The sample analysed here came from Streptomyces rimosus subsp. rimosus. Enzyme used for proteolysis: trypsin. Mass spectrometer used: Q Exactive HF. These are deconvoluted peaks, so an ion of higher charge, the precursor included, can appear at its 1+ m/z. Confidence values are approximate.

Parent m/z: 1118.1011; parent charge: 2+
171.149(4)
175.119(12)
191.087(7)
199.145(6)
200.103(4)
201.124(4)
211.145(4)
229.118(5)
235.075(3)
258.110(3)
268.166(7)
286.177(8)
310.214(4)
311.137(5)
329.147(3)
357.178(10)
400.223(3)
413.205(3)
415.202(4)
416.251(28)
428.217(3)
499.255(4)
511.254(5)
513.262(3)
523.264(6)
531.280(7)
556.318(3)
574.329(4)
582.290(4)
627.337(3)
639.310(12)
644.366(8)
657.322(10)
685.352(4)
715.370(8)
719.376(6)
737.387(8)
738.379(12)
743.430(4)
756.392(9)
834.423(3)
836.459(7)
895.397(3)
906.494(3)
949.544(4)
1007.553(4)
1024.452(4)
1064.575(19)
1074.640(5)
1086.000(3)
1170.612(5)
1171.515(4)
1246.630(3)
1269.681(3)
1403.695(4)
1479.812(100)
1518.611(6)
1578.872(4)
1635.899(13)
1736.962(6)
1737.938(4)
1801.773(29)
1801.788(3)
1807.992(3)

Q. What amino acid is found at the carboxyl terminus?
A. K = lysine.

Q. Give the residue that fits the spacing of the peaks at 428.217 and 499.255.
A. The peaks are 71.038 apart, matching alanine (A) with residue mass 71.037.

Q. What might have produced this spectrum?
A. {"VEQAATGVPIVYTYVLDPATK": 0.99}

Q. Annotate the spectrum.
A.
- y13, 1479.812
- y4, 416.251
- y15, 1635.899
- b8-H2O, 738.379
- b7-H2O, 639.310
- b7, 657.322
- b3, 357.178
- b8, 756.392
- PIVYTY internal, 737.387
- y6, 644.366
- y5, 531.280
- y16, 1736.962
- b2, 229.118
- y10, 1170.612
- EQA-H2O internal, 311.137
- QA internal, 200.103
- VPI internal, 310.214
- y9, 1007.553
- b6-H2O, 582.290
- PIVYT internal, 574.329
- a2, 201.124
- PI internal, 211.145
- y7, 743.430
- b5, 499.255
- y14, 1578.872
- EQ internal, 258.110
- b4, 428.217
- a4, 400.223
- y11, 1269.681
- EQA internal, 329.147
- y8, 906.494
- y6-NH3, 627.337
- y5-H2O, 513.262
- y17, 1807.992